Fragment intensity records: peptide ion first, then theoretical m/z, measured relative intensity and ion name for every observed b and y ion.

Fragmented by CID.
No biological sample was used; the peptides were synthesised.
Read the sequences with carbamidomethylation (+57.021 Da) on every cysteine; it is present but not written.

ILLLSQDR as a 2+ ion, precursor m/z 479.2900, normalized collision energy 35
253.1219: 1 "y4++"; 340.2595: 51 "b3+";
418.2045: 15 "y3+"; 453.3435: 26 "b4+";
505.2365: 87 "y4+"; 540.3755: 5 "b5+";
618.3206: 77 "y5+"; 668.4341: 4 "b6+";
731.4046: 100 "y6+"; 783.4611: 2 "b7+";
844.4887: 7 "y7+"

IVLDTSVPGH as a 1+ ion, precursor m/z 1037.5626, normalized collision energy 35
310.1510: 81 "y3+"; 326.2438: 1 "b3+";
409.2194: 14 "y4+"; 441.2708: 8 "b4+";
496.2514: 17 "y5+"; 542.3184: 8 "b5+";
597.2991: 100 "y6+"; 629.3505: 29 "b6+";
712.3260: 11 "y7+"; 728.4189: 96 "b7+";
825.4101: 22 "y8+"; 825.4716: 22 "b8+";
882.4931: 14 "b9+"; 924.4785: 1 "y9+"

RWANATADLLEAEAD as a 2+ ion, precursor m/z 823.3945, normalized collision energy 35
334.1245: 3 "y3+"; 343.1877: 1 "b2+";
386.1985: 1 "b7++"; 405.1616: 5 "y4+";
414.2248: 4 "b3+"; 443.7119: 1 "b8++";
500.2540: 3 "b9++"; 528.2678: 4 "b4+";
534.2042: 11 "y5+"; 556.7960: 9 "b10++";
599.3049: 8 "b5+"; 621.3173: 16 "b11++";
647.2883: 16 "y6+"; 656.8359: 36 "b12++";
700.3525: 17 "b6+"; 721.3572: 89 "b13++";
756.8757: 100 "b14++"; 760.3723: 5 "y7+";
771.3896: 11 "b7+"; 875.3993: 4 "y8+";
886.4166: 8 "b8+"; 946.4364: 6 "y9+";
999.5007: 22 "b9+"; 1047.4840: 3 "y10+";
1112.5847: 40 "b10+"; 1118.5211: 2 "y11+";
1232.5641: 8 "y12+"; 1241.6273: 28 "b11+";
1303.6012: 1 "y13+"; 1312.6644: 19 "b12+";
1441.7070: 2 "b13+"

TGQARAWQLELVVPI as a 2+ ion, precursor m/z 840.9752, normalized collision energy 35
287.1350: 1 "b3+"; 328.2231: 4 "y3+";
358.1721: 5 "b4+"; 386.1985: 1 "b7++";
427.2915: 1 "y4+"; 450.2278: 1 "b8++";
514.2732: 2 "b5+"; 540.3755: 3 "y5+";
571.2911: 7 "b10++"; 585.3104: 2 "b6+";
627.8331: 26 "b11++"; 662.3928: 1 "y11++";
669.4182: 2 "y6+"; 677.3673: 58 "b12++";
697.9114: 1 "y12++"; 726.9016: 100 "b13++";
771.3896: 2 "b7+"; 775.4279: 11 "b14++";
782.5022: 1 "y7+"; 790.4514: 1 "y14++";
899.4482: 1 "b8+"; 910.5608: 1 "y8+";
1012.5323: 2 "b9+"; 1096.6401: 1 "y9+";
1141.5748: 2 "b10+"; 1167.6772: 1 "y10+";
1254.6589: 2 "b11+"; 1353.7274: 15 "b12+";
1452.7958: 38 "b13+"; 1549.8485: 1 "b14+"

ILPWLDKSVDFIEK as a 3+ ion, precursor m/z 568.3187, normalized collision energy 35
227.1754: 7 "b2+"; 268.6576: 1 "y4++";
324.2282: 1 "b3+"; 326.1711: 1 "y5++";
375.7053: 1 "y6++"; 389.2395: 1 "y3+";
419.2213: 1 "y7++"; 433.7604: 1 "b7++";
477.2764: 1 "b8++"; 483.2687: 1 "y8++";
510.3075: 1 "b4+"; 536.3079: 1 "y4+";
540.7822: 1 "y9++"; 584.3240: 1 "b10++";
597.3243: 1 "y10++"; 623.3915: 1 "b5+";
651.3348: 1 "y5+"; 690.3639: 1 "y11++";
714.4003: 1 "b12++"; 738.8903: 100 "y12++";
750.4033: 1 "y6+"; 778.9216: 1 "b13++";
795.4323: 1 "y13++"; 837.4352: 1 "y7+";
866.5134: 1 "b7+"; 953.5455: 1 "b8+";
965.5302: 1 "y8+"; 1052.6139: 1 "b9+";
1080.5571: 1 "y9+"

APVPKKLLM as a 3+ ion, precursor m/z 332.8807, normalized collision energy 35
150.0583: 3 "y1+"; 169.0972: 4 "b2+";
247.1603: 1 "b5++"; 263.1424: 1 "y2+";
268.1656: 1 "b3+"; 311.2078: 3 "b6++";
365.2183: 4 "b4+"; 365.2382: 4 "y6++";
367.7498: 1 "b7++"; 376.2264: 1 "y3+";
414.7724: 17 "y7++"; 424.2918: 3 "b8++";
463.2988: 100 "y8++"; 493.3133: 1 "b5+";
504.3214: 1 "y4+"; 621.4083: 1 "b6+";
632.4164: 1 "y5+"; 729.4691: 2 "y6+"

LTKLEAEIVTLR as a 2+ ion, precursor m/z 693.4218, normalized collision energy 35
215.1390: 1 "b2+"; 288.2030: 3 "y2+";
343.2340: 7 "b3+"; 389.2507: 18 "y3+";
401.2451: 1 "y7++"; 456.3181: 31 "b4+";
488.3191: 19 "y4+"; 499.3000: 1 "b9++";
522.3084: 1 "y9++"; 585.3607: 19 "b5+";
586.3559: 100 "y10++"; 601.4032: 21 "y5+";
606.3659: 1 "b11++"; 636.8797: 23 "y11++";
656.3978: 12 "b6+"; 730.4457: 27 "y6+";
785.4404: 11 "b7+"; 801.4828: 55 "y7+";
898.5244: 10 "b8+"; 930.5255: 88 "y8+";
997.5928: 15 "b9+"; 1043.6095: 69 "y9+";
1098.6405: 4 "b10+"; 1171.7045: 6 "y10+";
1211.7246: 3 "b11+"; 1272.7522: 1 "y11+"

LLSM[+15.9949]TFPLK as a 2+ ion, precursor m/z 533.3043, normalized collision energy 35
227.1754: 21 "b2+"; 252.6627: 1 "y4++";
260.1969: 2 "y2+"; 303.1865: 1 "y5++";
314.2074: 3 "b3+"; 357.2496: 22 "y3+";
376.7042: 1 "y6++"; 420.2202: 28 "y7++";
461.2428: 3 "b4+"; 476.7622: 13 "y8++";
504.3181: 30 "y4+"; 562.2905: 2 "b5+";
605.3657: 7 "y5+"; 709.3589: 7 "b6+";
752.4011: 6 "y6+"; 806.4117: 2 "b7+";
839.4332: 100 "y7+"; 919.4957: 4 "b8+";
952.5172: 4 "y8+"

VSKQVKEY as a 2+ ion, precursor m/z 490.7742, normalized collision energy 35
182.0812: 18 "y1+"; 187.1077: 6 "b2+";
222.1343: 1 "b4++"; 271.6685: 1 "b5++";
311.1237: 8 "y2+"; 315.2027: 10 "b3+";
335.7159: 5 "b6++"; 397.7240: 85 "y6++";
400.2372: 100 "b7++"; 439.2187: 31 "y3+";
441.2400: 95 "y7++"; 443.2613: 23 "b4+";
538.2871: 23 "y4+"; 542.3297: 26 "b5+";
666.3457: 33 "y5+"; 670.4246: 32 "b6+";
794.4407: 22 "y6+"; 799.4672: 11 "b7+";
881.4727: 12 "y7+"

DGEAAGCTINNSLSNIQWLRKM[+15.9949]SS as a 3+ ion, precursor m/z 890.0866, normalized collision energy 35
302.0983: 2 "b3+"; 340.1173: 1 "y3+";
369.2024: 1 "y6++"; 373.1354: 3 "b4+";
444.1725: 5 "b5+"; 462.2420: 1 "y7++";
468.2122: 1 "y4+"; 501.1940: 2 "b6+";
526.2713: 1 "y8++"; 624.3134: 1 "y5+";
639.8348: 1 "y10++"; 661.2246: 2 "b7+";
683.3508: 4 "y11++"; 737.3975: 2 "y6+";
739.8928: 3 "y12++"; 762.2723: 2 "b8+";
783.4089: 7 "y13++"; 840.4303: 7 "y14++";
875.3564: 3 "b9+"; 897.4518: 5 "y15++";
923.4767: 1 "y7+"; 953.9938: 16 "y16++";
989.3993: 1 "b10+"; 1004.5176: 26 "y17++";
1051.5353: 1 "y8+"; 1084.5330: 21 "y18++";
1101.0238: 1 "b20++"; 1113.0437: 100 "y19++";
1148.5623: 43 "y20++"; 1164.6194: 1 "y9+";
1190.4742: 1 "b12+"; 1238.5890: 1 "b22++";
1248.6022: 1 "y22++"; 1278.6624: 1 "y10+";
1303.5583: 1 "b13+"; 1365.6943: 1 "y11+";
1390.5903: 1 "b14+"; 1478.7784: 1 "y12+";
1504.6333: 1 "b15+"; 1617.7173: 1 "b16+";
1745.7759: 1 "b17+"

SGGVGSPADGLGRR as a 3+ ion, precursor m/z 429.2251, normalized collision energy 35
145.0608: 4 "b2+"; 166.1137: 1 "y2++";
175.1190: 1 "y1+"; 202.0822: 8 "b3+";
251.1664: 1 "y4++"; 279.6772: 1 "y5++";
301.1506: 22 "b4+"; 331.2201: 1 "y2+";
337.1906: 1 "y6++"; 358.1721: 3 "b5+";
372.7092: 1 "y7++"; 421.2356: 6 "y8++";
445.2041: 1 "b6+"; 464.7516: 10 "y9++";
493.2623: 100 "y10++"; 501.3256: 1 "y4+";
542.2569: 37 "b7+"; 542.7965: 37 "y11++";
556.2782: 1 "b13++"; 558.3470: 1 "y5+";
571.3073: 35 "y12++"; 599.8180: 4 "y13++";
613.2940: 1 "b8+"; 673.3740: 1 "y6+";
728.3210: 1 "b9+"; 744.4111: 1 "y7+";
785.3424: 1 "b10+"; 841.4639: 1 "y8+";
898.4265: 1 "b11+"; 955.4479: 1 "b12+"

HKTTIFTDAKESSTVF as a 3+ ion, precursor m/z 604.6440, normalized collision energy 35
184.1080: 1 "b3++"; 265.1547: 2 "y2+";
266.1612: 1 "b2+"; 291.1739: 1 "b5++";
364.7081: 1 "b6++"; 366.2024: 1 "y3+";
367.2088: 1 "b3+"; 399.2056: 1 "y7++";
415.2320: 1 "b7++"; 453.2344: 1 "y4+";
468.2565: 1 "b4+"; 472.7455: 2 "b8++";
508.2640: 1 "b9++"; 540.2664: 14 "y5+";
542.7615: 1 "y10++"; 572.3115: 3 "b10++";
581.3406: 1 "b5+"; 616.2957: 1 "y11++";
636.8328: 1 "b11++"; 669.3090: 1 "y6+";
672.8377: 1 "y12++"; 680.3488: 5 "b12++";
723.3616: 1 "y13++"; 723.8648: 2 "b13++";
728.4090: 1 "b6+"; 773.8854: 1 "y14++";
774.3887: 32 "b14++"; 797.4039: 1 "y7+";
823.9229: 100 "b15++"; 829.4567: 1 "b7+";
837.9329: 1 "y15++"; 868.4411: 1 "y8+";
944.4836: 1 "b8+"; 983.4680: 1 "y9+";
1015.5208: 1 "b9+"; 1084.5157: 1 "y10+";
1231.5841: 1 "y11+"; 1272.6583: 1 "b11+"

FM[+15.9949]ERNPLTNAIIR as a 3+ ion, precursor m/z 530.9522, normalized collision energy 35
175.1190: 6 "y1+"; 201.1472: 4 "y3++";
288.2030: 12 "y2+"; 290.6310: 1 "b4++";
293.6872: 3 "y5++"; 295.1111: 3 "b2+";
344.2110: 6 "y6++"; 347.6525: 6 "b5++";
396.1789: 15 "b6++"; 401.2871: 23 "y3+";
424.1537: 4 "b3+"; 449.2794: 10 "y8++";
452.7209: 55 "b7++"; 472.3242: 18 "y4+";
503.2448: 63 "b8++"; 506.3009: 4 "y9++";
560.2662: 8 "b9++"; 580.2548: 4 "b4+";
584.3515: 3 "y10++"; 586.3671: 40 "y5+";
595.7848: 32 "b10++"; 648.8727: 22 "y11++";
652.3268: 6 "b11++"; 687.4148: 100 "y6+";
694.2977: 19 "b5+"; 708.8688: 5 "b12++";
722.3904: 9 "y12++"; 791.3505: 2 "b6+";
800.4988: 3 "y7+"; 897.5516: 2 "y8+";
904.4346: 7 "b7+"; 1005.4822: 2 "b8+";
1190.5623: 1 "b10+"